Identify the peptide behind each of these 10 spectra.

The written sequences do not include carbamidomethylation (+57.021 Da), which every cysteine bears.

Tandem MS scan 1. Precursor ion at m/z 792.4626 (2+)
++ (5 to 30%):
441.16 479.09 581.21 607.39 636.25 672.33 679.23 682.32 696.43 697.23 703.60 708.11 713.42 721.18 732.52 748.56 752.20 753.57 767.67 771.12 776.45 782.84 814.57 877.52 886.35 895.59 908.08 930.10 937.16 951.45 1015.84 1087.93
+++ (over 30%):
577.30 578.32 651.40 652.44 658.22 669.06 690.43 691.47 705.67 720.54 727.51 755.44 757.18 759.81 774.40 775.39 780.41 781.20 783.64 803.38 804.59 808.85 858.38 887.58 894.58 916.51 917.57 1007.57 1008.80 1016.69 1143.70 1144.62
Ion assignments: 577.30 -> y5, 690.43 -> y6, 803.38 -> y7, 916.51 -> y8, 1015.84 -> y9, 1143.70 -> y11, 441.16 -> b5, 894.58 -> b10, 1007.57 -> b11, 672.33 -> y6-H2O, 877.52 -> b10-NH3, 783.64 -> prec-H2O++, 578.32 -> y5 isotope, 895.59 -> b10 isotope, 917.57 -> y8 isotope
Candidate: GGLNVGAVLILPEGFK [90%]
Calculated mass: 1582.9083 Da
Mass error: +1.5 ppm
Cleavages seen: 6 of 15
Neutral mass: 1582.911 Da
Order not shown by the fragments: G1-V5, G6-A7, P12-K16

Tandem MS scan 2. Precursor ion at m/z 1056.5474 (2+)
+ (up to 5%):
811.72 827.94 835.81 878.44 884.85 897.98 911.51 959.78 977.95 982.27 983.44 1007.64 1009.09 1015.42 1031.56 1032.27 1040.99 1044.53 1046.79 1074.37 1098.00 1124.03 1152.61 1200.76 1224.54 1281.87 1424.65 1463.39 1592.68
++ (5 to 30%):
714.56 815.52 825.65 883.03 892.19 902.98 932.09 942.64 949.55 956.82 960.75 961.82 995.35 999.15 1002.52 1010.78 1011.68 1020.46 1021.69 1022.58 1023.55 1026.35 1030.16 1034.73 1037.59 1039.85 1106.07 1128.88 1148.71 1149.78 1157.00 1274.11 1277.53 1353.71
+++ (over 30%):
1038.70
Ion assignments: 714.56 -> y7, 815.52 -> y8, 1148.71 -> y11, 1277.53 -> y12, 883.03 -> y17++, 1034.73 -> y10-NH3, 825.65 -> y16++ or b16-H2O++, 1149.78 -> y11 isotope
Candidate: SLFDGPAFEPHVTVLGVGNR [90%]
Calculated mass: 2111.0800 Da
Mass error: +0.1 ppm
Cleavages seen: 5 of 19
Neutral mass: 2111.080 Da
Order not shown by the fragments: S1-F3, D4-F8, P10-V12, V14-R20

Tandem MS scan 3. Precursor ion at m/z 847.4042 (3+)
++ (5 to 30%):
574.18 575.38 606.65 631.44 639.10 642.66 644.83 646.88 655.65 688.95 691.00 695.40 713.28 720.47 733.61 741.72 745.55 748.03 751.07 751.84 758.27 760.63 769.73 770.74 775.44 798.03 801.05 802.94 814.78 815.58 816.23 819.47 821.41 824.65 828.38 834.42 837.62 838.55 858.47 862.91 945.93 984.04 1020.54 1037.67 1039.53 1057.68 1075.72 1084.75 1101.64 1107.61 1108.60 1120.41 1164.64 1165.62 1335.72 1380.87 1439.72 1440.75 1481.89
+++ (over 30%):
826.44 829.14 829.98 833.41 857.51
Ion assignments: 857.51 -> y9, 1020.54 -> y10, 1107.61 -> y11, 1164.64 -> y12, 1439.72 -> y14, 720.47 -> y14++, 713.28 -> b7, 826.44 -> b8, 1101.64 -> b10, 688.95 -> b12++, 984.04 -> b18++, 751.84 -> b14-H2O++, 833.41 -> b15-H2O++, 631.44 -> b11++ or y13-H2O++, 858.47 -> y9 isotope, 1165.62 -> y12 isotope, 1440.75 -> y14 isotope
Candidate: VSGHCTAIFQCDGSYPSVSGAVLK [90%]
Calculated mass: 2539.1835 Da
Mass error: +2.8 ppm
Cleavages seen: 8 of 23
Neutral mass: 2539.191 Da
Order not shown by the fragments: V1-A7, F9-Q10, C11-D12, P16-V18, S19-K24

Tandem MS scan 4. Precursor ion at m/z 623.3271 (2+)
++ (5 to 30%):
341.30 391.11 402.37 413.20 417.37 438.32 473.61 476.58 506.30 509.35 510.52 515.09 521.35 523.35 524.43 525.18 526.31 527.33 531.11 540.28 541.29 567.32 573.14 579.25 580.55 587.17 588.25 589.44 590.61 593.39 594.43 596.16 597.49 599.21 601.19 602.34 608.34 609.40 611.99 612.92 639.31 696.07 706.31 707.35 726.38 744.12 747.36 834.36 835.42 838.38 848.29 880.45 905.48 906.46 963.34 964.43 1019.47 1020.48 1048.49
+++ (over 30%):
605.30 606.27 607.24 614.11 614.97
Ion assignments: 391.11 -> y3, 607.24 -> y5, 706.31 -> y6, 834.36 -> y7, 905.48 -> y8, 1019.47 -> y9, 510.52 -> y9++, 341.30 -> b3, 540.28 -> b5, 639.31 -> b6, 726.38 -> b7, 523.35 -> b5-NH3, 838.38 -> b8-NH3, 614.11 -> prec-H2O++, 608.34 -> y5 isotope, 707.35 -> y6 isotope, 835.42 -> y7 isotope
Candidate: LINAQVSESER [99%]
Calculated mass: 1244.6361 Da
Mass error: +2.9 ppm
Cleavages seen: 7 of 10
Neutral mass: 1244.640 Da
Order not shown by the fragments: S9-R11

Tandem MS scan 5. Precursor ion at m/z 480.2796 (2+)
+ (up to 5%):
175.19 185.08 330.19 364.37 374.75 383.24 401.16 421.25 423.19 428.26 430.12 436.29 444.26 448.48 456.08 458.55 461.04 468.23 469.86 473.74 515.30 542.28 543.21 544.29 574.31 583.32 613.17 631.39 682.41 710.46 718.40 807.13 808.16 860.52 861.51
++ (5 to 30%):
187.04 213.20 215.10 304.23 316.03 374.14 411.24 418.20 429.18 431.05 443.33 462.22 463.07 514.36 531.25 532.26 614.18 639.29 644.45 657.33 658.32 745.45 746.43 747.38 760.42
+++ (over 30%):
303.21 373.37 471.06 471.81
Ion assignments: 175.19 -> y1, 303.21 -> y2, 418.20 -> y3, 531.25 -> y4, 644.45 -> y5, 745.45 -> y6, 373.37 -> y6++, 860.52 -> y7, 431.05 -> y7++, 215.10 -> b2, 429.18 -> b4, 542.28 -> b5, 657.33 -> b6, 411.24 -> b4-H2O, 639.29 -> b6-H2O, 187.04 -> a2, 471.06 -> prec-H2O++, 532.26 -> y4 isotope, 658.32 -> b6 isotope
Candidate: VDTLIDKR [99%]
Calculated mass: 958.5447 Da
Mass error: -0.1 ppm
Cleavages seen: 7 of 7
Neutral mass: 958.545 Da
Order not shown by the fragments: none

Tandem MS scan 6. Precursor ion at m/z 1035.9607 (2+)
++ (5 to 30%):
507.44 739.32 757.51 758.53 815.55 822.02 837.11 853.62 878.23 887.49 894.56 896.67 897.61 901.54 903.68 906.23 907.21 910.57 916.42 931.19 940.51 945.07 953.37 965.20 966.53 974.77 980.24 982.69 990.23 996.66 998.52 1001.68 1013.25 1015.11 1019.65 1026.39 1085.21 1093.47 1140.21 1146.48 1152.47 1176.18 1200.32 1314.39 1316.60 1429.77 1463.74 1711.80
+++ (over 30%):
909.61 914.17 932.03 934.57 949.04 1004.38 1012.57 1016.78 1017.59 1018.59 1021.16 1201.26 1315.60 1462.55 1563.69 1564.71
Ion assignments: 507.44 -> y5, 909.61 -> y9, 1152.47 -> y11, 1315.60 -> y12, 1462.55 -> y13, 1563.69 -> y14, 901.54 -> b8-H2O, 910.57 -> y9 isotope, 1316.60 -> y12 isotope, 1463.74 -> y13 isotope
Candidate: GFGFVTFYNESDAEAAMSK [90%]
Calculated mass: 2069.9041 Da
Mass error: +1.3 ppm
Cleavages seen: 6 of 18
Neutral mass: 2069.907 Da
Order not shown by the fragments: G1-V5, N9-E10, S11-E14, A15-K19

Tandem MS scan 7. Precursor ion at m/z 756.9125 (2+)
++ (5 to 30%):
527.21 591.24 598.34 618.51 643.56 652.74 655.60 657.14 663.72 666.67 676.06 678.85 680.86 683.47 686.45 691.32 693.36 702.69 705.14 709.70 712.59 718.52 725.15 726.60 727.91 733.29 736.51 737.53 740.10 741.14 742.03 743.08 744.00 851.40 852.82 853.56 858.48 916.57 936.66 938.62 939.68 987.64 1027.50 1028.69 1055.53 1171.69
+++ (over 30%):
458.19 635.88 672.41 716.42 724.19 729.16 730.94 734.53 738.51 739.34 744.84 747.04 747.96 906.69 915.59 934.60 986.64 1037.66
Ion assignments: 458.19 -> y4, 672.41 -> y6, 858.48 -> y7, 915.59 -> y8, 986.64 -> y9, 1171.69 -> y12, 635.88 -> y13++, 527.21 -> b6, 598.34 -> b7, 1055.53 -> b11, 747.96 -> prec-H2O++, 916.57 -> y8 isotope, 987.64 -> y9 isotope
Candidate: LEVGGAAGWTLPSVR [99%]
Calculated mass: 1511.8096 Da
Mass error: +0.5 ppm
Cleavages seen: 7 of 14
Neutral mass: 1511.810 Da
Order not shown by the fragments: L1-E2, G4-A6, T10-L11, P12-R15

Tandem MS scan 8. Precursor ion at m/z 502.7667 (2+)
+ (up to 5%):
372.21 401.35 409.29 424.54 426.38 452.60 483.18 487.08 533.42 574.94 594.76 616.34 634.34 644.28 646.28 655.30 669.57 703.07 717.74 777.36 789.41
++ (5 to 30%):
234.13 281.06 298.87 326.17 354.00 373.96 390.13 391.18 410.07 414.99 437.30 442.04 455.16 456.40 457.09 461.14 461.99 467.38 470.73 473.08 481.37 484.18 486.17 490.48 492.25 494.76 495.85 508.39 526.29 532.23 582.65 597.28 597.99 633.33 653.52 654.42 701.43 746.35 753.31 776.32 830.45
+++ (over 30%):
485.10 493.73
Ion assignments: 234.13 -> y2, 390.13 -> y4, 461.14 -> y5, 532.23 -> y6, 633.33 -> y7, 746.35 -> y8, 473.08 -> b4, 354.00 -> b3-H2O, 455.16 -> b4-H2O, 526.29 -> b5-H2O, 597.28 -> b6-H2O, 753.31 -> b8-H2O, 493.73 -> prec-H2O++, 461.99 -> y5 isotope, 533.42 -> y6 isotope, 634.34 -> y7 isotope
Candidate: EEITAAGVSK [99%]
Calculated mass: 1003.5186 Da
Mass error: +0.3 ppm
Cleavages seen: 6 of 9
Neutral mass: 1003.519 Da
Order not shown by the fragments: G7-V8, S9-K10

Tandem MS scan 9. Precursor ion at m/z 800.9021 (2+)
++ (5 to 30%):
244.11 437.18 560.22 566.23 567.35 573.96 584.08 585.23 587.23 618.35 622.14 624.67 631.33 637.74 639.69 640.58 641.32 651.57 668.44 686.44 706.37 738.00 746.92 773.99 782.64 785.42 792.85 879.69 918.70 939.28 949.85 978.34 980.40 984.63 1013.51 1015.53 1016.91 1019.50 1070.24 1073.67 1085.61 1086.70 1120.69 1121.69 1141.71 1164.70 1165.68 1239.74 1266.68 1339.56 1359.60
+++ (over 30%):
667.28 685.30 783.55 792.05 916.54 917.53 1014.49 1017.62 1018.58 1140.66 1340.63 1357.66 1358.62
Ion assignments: 244.11 -> y2, 706.37 -> y6, 916.54 -> y8, 1017.62 -> y9, 1164.70 -> y10, 437.18 -> b4, 685.30 -> b6, 1357.66 -> b12, 573.96 -> y10-H2O++, 566.23 -> b5-H2O, 667.28 -> b6-H2O, 1339.56 -> b12-H2O, 792.05 -> prec-H2O++, 668.44 -> b6-H2O isotope, 686.44 -> b6 isotope, 917.53 -> y8 isotope, 1018.58 -> y9 isotope
Candidate: GYDTFTPISDFIPK [90%]
Calculated mass: 1599.7821 Da
Mass error: +4.7 ppm
Cleavages seen: 5 of 13
Neutral mass: 1599.790 Da
Order not shown by the fragments: G1-T4, P7-I8, S9-I12, P13-K14

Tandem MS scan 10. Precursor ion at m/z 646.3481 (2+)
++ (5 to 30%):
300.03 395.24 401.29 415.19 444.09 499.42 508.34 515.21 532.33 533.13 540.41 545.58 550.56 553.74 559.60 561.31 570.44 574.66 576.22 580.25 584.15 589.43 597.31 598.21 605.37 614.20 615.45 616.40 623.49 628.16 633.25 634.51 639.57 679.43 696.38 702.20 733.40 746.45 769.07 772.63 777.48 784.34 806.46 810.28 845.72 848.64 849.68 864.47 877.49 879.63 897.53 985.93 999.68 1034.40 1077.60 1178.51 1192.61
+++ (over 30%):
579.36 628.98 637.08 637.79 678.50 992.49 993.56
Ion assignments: 395.24 -> y3, 508.34 -> y4, 579.36 -> y5, 678.50 -> y6, 777.48 -> y7, 848.64 -> y8, 1077.60 -> y10, 1192.61 -> y11, 444.09 -> b4, 515.21 -> b5, 614.20 -> b6, 784.34 -> b8, 897.53 -> b9, 561.31 -> y5-H2O, 696.38 -> b7-NH3, 597.31 -> b6-NH3 or y11++, 637.08 -> prec-H2O++, 580.25 -> y5 isotope, 679.43 -> y6 isotope, 849.68 -> y8 isotope
Candidate: VDNDAVVALTFK [99%]
Calculated mass: 1290.6820 Da
Mass error: -0.2 ppm
Cleavages seen: 8 of 11
Neutral mass: 1290.682 Da
Order not shown by the fragments: N3-D4, T10-K12

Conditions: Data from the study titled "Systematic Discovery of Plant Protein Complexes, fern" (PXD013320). This sample is of Ceratopteris richardii origin. Native protein complexes of fern (Ceratopteris richardii) frond extract were separated by size exclusion chromatography to profile co-fractionating proteins. Runs are consecutive fractions of a single separation, with no treatment comparison. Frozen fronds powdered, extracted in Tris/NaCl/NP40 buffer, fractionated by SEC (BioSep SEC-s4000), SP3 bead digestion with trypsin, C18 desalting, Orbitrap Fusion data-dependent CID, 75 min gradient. enzyme=trypsin. The measurements were made on Orbitrap Fusion. Fragment m/z values are accurate only to about 0.5.